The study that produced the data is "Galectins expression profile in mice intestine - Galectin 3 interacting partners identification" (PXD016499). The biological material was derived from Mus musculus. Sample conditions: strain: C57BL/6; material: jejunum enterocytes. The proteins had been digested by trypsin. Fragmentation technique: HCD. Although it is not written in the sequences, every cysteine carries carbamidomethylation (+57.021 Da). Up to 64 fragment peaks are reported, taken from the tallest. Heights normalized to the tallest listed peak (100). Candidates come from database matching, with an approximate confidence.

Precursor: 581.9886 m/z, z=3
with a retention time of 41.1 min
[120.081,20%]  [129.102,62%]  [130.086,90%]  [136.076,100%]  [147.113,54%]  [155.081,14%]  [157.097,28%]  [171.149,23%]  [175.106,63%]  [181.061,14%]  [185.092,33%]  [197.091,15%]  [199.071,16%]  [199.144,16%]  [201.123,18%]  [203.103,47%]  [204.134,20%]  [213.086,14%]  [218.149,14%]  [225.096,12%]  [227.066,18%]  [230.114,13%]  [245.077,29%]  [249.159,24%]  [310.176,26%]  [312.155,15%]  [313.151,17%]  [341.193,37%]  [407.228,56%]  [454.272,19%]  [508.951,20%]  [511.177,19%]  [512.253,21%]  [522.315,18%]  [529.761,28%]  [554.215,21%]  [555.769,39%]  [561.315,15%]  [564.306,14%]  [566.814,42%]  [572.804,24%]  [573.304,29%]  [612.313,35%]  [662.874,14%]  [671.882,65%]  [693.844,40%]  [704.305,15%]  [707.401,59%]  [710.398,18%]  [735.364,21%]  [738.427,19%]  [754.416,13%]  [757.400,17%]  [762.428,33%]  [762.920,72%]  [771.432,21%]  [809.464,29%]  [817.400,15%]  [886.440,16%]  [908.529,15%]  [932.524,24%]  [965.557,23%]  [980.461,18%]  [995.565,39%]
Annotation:
  147.113 y1 +K
  204.134 y2 +G
  341.193 y3 +H
  710.398 y6 +QQL
  809.464 y7 +V
  908.529 y8 +V
  995.565 y9 +S
  566.814 y10++ +H
  671.882 y12++ +PL
  707.401 y13++ +A
  771.432 y14++ +Q
  203.103 b2 +TT
  129.102 y1-H2O
  130.086 y1-NH3
  662.874 y12-H2O++
  762.428 y14-H2O++
  762.920 y14-NH3++
  185.092 b2-H2O
  313.151 b3-H2O
  572.804 b11-H2O++
  573.304 b11-NH3++
  175.106 a2
  171.149 int(VV-CO)
  199.144 int(VV)
  225.096 int(HS)
  230.114 int(TQ)
Candidate: TTQAPLHSVVQQLHGK
Certainty: near certain
Competing matches: nothing close
Modified residues: none
Formula: C76H126N24O23
Mass error: +0.7 ppm
Intensity explained: 52%